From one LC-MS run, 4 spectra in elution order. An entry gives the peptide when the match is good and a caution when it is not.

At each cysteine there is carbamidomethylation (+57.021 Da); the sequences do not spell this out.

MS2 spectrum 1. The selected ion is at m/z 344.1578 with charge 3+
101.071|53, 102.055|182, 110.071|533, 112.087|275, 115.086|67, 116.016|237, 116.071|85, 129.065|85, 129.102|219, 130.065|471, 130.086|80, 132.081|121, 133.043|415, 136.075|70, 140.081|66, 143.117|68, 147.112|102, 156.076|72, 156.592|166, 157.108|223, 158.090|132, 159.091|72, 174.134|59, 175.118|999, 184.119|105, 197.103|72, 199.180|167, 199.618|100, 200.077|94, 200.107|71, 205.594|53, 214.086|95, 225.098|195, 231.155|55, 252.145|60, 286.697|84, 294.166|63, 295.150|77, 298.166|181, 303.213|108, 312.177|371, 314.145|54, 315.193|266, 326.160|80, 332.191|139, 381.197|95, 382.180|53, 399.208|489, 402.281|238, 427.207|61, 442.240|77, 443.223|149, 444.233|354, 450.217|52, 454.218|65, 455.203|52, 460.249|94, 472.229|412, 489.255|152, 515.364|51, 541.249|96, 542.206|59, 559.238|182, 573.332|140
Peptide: RWECSHR
Estimated confidence: confident
Mods: only the fixed ones; Calculated mass: 1029.4563 Da; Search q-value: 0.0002; Source protein: Mucin-5B (MUC5B, Q9HC84)
Interpreted peaks: imm(E) 102.06 | imm(H) 110.07 | imm(R-NH3) 112.09 | imm(C(cam)) 133.04 | y2++ 156.59 | y1-H2O 157.11 | y1-NH3 158.09 | imm(W) 159.09 | y1 175.12 | internal-SH-CO 197.10 | y3++ 200.11 | internal-SH 225.10 | y2-H2O 294.17 | y2-NH3 295.15 | y2 312.18 | a2 315.19 | b2-NH3 326.16 | y3-H2O 381.20 | y3-NH3 382.18 | y3 399.21 | a3 444.23 | b3-H2O 454.22 | b3-NH3 455.20 | b3 472.23 | y4 559.24

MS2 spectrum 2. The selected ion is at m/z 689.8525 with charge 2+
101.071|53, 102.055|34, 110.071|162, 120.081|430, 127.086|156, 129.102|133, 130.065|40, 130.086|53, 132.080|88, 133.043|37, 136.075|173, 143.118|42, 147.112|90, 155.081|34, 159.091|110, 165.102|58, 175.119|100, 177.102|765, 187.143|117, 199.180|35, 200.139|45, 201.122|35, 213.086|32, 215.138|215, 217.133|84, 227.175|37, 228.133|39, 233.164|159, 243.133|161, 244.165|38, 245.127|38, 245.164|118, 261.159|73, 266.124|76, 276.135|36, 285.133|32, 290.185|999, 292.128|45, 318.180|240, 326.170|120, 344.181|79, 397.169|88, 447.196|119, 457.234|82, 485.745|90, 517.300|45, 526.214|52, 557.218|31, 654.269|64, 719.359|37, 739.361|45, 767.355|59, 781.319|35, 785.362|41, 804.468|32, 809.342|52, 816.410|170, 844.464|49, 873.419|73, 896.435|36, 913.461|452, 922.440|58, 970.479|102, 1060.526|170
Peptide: no reliable match

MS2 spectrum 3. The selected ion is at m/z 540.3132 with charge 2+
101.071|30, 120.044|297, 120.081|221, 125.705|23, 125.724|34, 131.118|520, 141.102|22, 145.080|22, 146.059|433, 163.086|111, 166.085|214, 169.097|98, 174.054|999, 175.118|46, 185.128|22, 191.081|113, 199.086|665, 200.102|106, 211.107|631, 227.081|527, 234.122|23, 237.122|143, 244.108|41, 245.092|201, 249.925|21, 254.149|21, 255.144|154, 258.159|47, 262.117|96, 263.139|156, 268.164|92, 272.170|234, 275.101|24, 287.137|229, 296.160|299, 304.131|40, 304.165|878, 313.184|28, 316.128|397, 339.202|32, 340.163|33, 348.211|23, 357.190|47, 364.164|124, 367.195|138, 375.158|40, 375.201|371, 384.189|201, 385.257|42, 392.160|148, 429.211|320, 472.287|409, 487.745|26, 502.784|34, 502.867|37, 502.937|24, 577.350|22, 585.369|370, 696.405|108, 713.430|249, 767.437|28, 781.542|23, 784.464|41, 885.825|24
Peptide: [Gln->pyro-Glu]-QALAQISLPR
Estimated confidence: confident
Mods: cyclisation to pyroglutamate on the N-terminus; Calculated mass: 1078.6135 Da; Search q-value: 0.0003; Source protein: Myeloperoxidase (MPO, P05164)
Interpreted peaks: imm(Q) 101.07 | y1 175.12 | y2-NH3 255.14 | a3 268.16 | y2 272.17 | b3 296.16 | a4 339.20 | y6-H2O++ 348.21 | b4 367.20 | y3 385.26 | y4 472.29 | y5 585.37 | y6-NH3 696.41 | y6 713.43 | y7-NH3 767.44 | y7 784.46

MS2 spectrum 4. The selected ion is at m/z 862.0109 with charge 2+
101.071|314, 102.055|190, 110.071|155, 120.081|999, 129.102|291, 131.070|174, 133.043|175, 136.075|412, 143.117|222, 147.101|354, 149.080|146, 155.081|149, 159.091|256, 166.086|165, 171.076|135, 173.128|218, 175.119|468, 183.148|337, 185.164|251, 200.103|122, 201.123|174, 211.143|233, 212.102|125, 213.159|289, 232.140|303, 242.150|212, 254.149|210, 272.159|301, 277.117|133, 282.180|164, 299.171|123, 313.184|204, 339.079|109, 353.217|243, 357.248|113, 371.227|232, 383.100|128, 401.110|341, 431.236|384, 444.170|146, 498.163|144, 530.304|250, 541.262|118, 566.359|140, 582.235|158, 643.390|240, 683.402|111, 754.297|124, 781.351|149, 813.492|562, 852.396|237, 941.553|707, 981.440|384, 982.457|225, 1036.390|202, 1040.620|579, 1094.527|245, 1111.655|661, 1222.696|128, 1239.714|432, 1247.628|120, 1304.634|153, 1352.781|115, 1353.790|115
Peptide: VLSALQAVQGLLVAQGR
Estimated confidence: confident
Mods: none; Calculated mass: 1722.0152 Da; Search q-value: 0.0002; Source protein: Angiotensinogen (AGT, P01019)
Interpreted peaks: imm(Q) 101.07 | y1 175.12 | a2 185.16 | b2 213.16 | y2 232.14 | internal-LSA-H2O 254.15 | internal-LSA 272.16 | b3-H2O 282.18 | internal-QAV 299.17 | internal-ALQ 313.18 | b4-H2O 353.22 | b4 371.23 | y4 431.24 | y5 530.30 | y6 643.39 | b7 683.40 | y8 813.49 | y9 941.55 | y10 1040.62 | y11 1111.66 | y12-NH3 1222.70 | y12 1239.71

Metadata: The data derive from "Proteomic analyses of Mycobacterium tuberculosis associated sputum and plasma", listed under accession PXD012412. Species listed for the study: Mycobacterium tuberculosis and Homo sapiens. Experimental condition: extract: FASP tryptic digest. Cleaved with trypsin. These are HCD spectra acquired on Q Exactive.